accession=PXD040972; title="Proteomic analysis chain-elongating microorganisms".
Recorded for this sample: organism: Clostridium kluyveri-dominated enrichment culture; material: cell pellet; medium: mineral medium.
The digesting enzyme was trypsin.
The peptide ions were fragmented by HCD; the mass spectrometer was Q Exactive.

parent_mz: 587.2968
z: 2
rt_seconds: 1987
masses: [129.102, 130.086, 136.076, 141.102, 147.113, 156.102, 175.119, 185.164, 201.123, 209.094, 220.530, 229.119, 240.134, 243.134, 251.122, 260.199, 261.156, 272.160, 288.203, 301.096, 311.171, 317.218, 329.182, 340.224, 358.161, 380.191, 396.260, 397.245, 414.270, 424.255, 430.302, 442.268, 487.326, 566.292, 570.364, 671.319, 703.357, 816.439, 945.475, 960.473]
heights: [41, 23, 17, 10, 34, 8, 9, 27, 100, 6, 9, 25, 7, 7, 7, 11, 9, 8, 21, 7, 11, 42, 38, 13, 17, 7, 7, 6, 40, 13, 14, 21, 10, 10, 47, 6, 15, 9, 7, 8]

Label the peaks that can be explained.
129.102 y1-18
130.086 y1-17
136.076 Imm-Y
147.113 y1
201.123 a2
229.119 b2
358.161 b3
380.191 internal EIH
566.292 y4
703.357 y5
816.439 y6
945.475 y7

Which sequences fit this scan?
DIEIHYQQK (0.99)